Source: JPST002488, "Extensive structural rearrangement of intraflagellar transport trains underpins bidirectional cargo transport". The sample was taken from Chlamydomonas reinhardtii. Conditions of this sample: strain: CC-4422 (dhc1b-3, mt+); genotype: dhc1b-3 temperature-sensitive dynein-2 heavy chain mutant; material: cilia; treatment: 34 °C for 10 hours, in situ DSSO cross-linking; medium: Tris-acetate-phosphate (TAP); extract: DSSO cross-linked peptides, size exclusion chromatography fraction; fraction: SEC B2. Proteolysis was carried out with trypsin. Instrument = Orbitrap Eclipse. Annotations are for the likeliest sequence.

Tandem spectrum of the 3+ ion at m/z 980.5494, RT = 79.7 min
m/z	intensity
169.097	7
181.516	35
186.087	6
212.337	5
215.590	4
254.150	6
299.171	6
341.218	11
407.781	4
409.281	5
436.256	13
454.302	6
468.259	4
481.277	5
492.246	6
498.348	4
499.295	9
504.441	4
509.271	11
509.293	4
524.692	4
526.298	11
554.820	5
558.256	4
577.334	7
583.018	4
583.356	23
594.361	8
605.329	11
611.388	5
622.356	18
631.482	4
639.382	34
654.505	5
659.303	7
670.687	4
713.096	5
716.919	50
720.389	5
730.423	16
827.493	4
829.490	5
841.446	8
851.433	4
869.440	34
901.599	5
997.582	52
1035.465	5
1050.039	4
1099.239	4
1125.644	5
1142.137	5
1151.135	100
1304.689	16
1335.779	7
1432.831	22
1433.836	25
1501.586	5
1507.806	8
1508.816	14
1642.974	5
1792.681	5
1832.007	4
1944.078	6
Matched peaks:
| m/z | ion |
|---|---|
| 583.36 | y5 |
| 730.42 | y6 |
| 829.49 | y7 |
| 997.58 | y9 |
| 499.30 | y9²⁺ |
| 1125.64 | y10 |
| 1335.78 | y12 |
| 1432.83 | y13 |
| 716.92 | y13²⁺ |
| 1642.97 | y15 |
| 1151.14 | y21²⁺ |
| 186.09 | b2 |
| 299.17 | b3 |
| 526.30 | b5 |
| 639.38 | b6 |
| 1507.81 | b14 |
| 1142.14 | y21-H2O²⁺ |
| 509.27 | b5-NH3 |
| 622.36 | b6-NH3 |
| 611.39 | a6 |
| 169.10 | PA internal |
| 341.22 | LNL internal |
| 436.26 | PPLQ internal |
| 454.30 | LNLI internal |
| 558.26 | PPSFE internal |
| 659.30 | PPSFET internal |
| 1433.84 | y13 13C |
| 1508.82 | b14 13C |
Peptide: GQLNLIPPSFETPLPPLQPAVFPPTIR
Estimated confidence: very likely
Could also be: none found
Modifications: none; Formula: C140H219N33O36; Calculated mass: 2938.6321 Da; Mass error: -1.9 ppm; Share of listed intensity explained: 66%; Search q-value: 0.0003; Order not fixed by the main ion series: G1-Q2, N4-L5, P7-T12, P13-L14, P16-L17, P19-A20, P23-R27